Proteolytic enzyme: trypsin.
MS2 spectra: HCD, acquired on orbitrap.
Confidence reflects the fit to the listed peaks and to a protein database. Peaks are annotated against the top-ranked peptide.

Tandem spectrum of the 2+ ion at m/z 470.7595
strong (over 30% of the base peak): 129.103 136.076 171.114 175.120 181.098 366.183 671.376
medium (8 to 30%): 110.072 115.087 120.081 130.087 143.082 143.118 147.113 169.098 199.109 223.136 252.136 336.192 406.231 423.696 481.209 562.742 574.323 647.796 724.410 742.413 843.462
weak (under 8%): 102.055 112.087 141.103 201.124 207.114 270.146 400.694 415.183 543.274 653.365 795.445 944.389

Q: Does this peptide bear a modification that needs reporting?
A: The answer is no.

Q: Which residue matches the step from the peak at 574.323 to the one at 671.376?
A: The residue matching the gap of 97.053 is proline (P), residue mass 97.053.

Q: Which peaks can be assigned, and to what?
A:
* 129.103 = y1-H2O
* 130.087 = y1-NH3
* 147.113 = y1
* 171.114 = a2
* 181.098 = b2-H2O
* 199.109 = b2
* 252.136 = b3-H2O
* 270.146 = b3
* 336.192 = y7++
* 406.231 = y4
* 574.323 = y6
* 653.365 = y7-H2O
* 671.376 = y7
* 724.410 = y8-H2O
* 742.413 = y8
* 843.462 = y9

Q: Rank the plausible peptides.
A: PTAPPATGTK (99%)

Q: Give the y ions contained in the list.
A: y1, y4, y6, y7, y8 and y9.

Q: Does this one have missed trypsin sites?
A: Missed sites: 0.

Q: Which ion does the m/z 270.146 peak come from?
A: The identity of the m/z 270.146 peak is b3: the first 3 residues (PTA), charge 1+.

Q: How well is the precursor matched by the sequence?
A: Computed m/z 470.7585, giving +2.0 ppm error.